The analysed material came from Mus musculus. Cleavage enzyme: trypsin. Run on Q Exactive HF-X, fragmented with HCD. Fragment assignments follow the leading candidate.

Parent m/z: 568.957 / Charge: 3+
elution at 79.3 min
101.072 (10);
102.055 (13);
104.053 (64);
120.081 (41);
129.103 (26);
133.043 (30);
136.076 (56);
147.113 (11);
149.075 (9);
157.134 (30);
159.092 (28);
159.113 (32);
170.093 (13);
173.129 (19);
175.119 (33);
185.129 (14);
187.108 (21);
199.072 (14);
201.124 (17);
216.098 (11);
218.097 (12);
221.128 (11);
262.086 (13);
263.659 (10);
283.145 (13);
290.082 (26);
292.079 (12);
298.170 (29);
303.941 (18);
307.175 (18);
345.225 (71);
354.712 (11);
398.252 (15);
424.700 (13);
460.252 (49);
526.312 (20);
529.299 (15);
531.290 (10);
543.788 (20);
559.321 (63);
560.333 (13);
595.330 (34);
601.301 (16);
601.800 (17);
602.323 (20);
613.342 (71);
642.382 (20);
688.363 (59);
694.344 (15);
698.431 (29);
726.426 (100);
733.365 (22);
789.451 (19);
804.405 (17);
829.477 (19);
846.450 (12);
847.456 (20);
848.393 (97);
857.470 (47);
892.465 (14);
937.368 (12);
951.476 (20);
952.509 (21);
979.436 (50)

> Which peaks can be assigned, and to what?
101.07,immonium Q
102.06,immonium E
104.05,immonium M
133.04,immonium C(cam)
173.13,internal-SL-CO
175.12,y1
201.12,internal-SL
216.10,internal-QS
262.09,internal-C[+57.0215]E-CO
263.66,b4++
290.08,internal-C[+57.0215]E
292.08,internal-MC[+57.0215]
298.17,b5-H2O++
307.18,b5++
345.23,y3
354.71,b6-H2O++
398.25,b3
424.70,y7++
460.25,y4
526.31,b4
559.32,y5
595.33,b5-H2O
613.34,b5
688.36,y6
698.43,a6
726.43,b6
829.48,a7
848.39,y7
857.47,b7
979.44,y8

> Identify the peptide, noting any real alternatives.
RQIQSLMC[+57.0215]EVDGLR
P(correct): 99%
Could also be: none close
Looks chimeric with: ALYFISPTPK (2+), giving y1 147.11, b2 185.13, y5 529.30, y6 642.38, y7 789.45, y8 952.51